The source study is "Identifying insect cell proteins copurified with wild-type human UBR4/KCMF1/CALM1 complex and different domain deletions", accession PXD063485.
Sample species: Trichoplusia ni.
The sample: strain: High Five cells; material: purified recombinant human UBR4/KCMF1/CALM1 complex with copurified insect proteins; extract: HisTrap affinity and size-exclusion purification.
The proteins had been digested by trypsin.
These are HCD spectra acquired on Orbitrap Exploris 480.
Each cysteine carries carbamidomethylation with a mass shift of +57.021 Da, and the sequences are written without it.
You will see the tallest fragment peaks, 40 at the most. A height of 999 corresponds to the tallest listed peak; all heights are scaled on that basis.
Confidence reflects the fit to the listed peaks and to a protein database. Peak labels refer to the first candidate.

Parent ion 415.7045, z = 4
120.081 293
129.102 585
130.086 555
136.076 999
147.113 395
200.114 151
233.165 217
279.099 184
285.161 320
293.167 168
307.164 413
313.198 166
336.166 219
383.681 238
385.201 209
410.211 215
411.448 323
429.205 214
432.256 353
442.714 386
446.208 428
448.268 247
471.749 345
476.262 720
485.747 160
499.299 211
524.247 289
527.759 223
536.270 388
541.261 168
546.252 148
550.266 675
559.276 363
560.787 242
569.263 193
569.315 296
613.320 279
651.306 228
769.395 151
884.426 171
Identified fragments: 147.113 y1, 432.256 y3, 569.315 y4, 285.161 y4^2, 769.395 y6, 385.201 y6^2, 884.426 y7, 442.714 y7^2, 524.247 y8^2, 200.114 b1, 313.198 b2, 476.262 b3, 613.320 b4, 307.164 b4^2, 446.208 b6^2, 546.252 b8^2, 129.102 y1-18, 130.086 y1-17, 448.268 a3, 411.448 prec-17^4, 279.099 int. YD, 136.076 imm. Y
Top candidate: [Carbamyl]-RIYHYDAEHERK
Match confidence: fairly high
Chemical formula: C72H106N24O22 | Calculated mass: 1658.7914 Da | Explained intensity: 62% | Cleavages seen: 9 of 11 | Species: Trichoplusia ni | Precursor neutral mass: 1658.789 Da | Stretches of unproven order: A7-E8, E10-R11